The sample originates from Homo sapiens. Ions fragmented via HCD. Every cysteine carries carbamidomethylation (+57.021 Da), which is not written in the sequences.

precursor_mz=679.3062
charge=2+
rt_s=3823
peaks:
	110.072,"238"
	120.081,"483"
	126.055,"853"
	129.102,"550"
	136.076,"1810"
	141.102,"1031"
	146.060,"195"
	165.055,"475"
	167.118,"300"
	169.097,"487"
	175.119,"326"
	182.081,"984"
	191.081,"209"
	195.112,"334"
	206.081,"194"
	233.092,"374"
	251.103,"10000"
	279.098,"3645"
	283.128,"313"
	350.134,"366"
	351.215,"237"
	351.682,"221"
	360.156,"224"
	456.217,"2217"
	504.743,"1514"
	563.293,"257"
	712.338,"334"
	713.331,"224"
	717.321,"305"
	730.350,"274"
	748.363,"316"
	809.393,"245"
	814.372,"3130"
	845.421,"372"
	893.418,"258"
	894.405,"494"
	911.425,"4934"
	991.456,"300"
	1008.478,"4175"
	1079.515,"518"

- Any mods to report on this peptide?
  The answer is no.

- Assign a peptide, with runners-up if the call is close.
  1. DYAPPPRDYTY	99%

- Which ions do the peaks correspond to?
  182.08 [y1+]; 283.13 [y2+]; 717.32 [y5+]; 814.37 [y6+]; 911.43 [y7+]; 456.22 [y7++]; 1008.48 [y8+]; 504.74 [y8++]; 1079.52 [y9+]; 279.10 [b2+]; 350.13 [b3+]; 893.42 [y7-H2O+]; 991.46 [y8-NH3+]; 894.41 [b8-H2O+]; 251.10 [a2+]; 141.10 [internal AP-CO]; 167.12 [internal PP-CO]; 169.10 [internal AP]; 195.11 [internal PP]; 351.22 [internal PPR]; 563.29 [internal PPPRD]; 730.35 [internal PPRDYT]; 136.08 [immonium Y]

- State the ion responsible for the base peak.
  It is a2+ at m/z 251.103: the first 2 residues (DY), charge 1+, minus CO.

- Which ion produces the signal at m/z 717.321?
  m/z 717.321: y5+, the last 5 residues (RDYTY), charge 1+.

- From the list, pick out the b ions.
  b2 and b3.

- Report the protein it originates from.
  RNA-binding motif protein, X chromosome (RBMX, P38159), residues 233 to 243 (other genes whose proteins hold it: 1).